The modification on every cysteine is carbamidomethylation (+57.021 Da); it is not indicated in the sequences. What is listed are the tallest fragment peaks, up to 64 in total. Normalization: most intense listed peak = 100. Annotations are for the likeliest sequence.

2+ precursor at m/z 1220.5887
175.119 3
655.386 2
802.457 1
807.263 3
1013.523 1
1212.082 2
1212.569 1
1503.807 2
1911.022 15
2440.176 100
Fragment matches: y1 = 175.12, y6 = 655.39, y7 = 802.46, b7 = 807.26, y17²⁺ = 1013.52, prec-NH3²⁺ = 1212.08, y13-NH3 = 1503.81, y16 = 1911.02, prec = 2440.18
Suggested sequence: MN[Ammonia-loss]GEDNYLGTLYQRFPVNVAR
Posterior probability: 0.35
Lower-ranked matches: none found
Neutral mass: 2439.163 Da

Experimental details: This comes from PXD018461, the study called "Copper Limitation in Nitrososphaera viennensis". Taxonomy: Nitrososphaera viennensis EN76. Peptides were generated by digestion with trypsin. Acquisition instrument: Q Exactive Plus. Processing: isotope clusters collapsed and converted to charge 1; other peaks left as measured.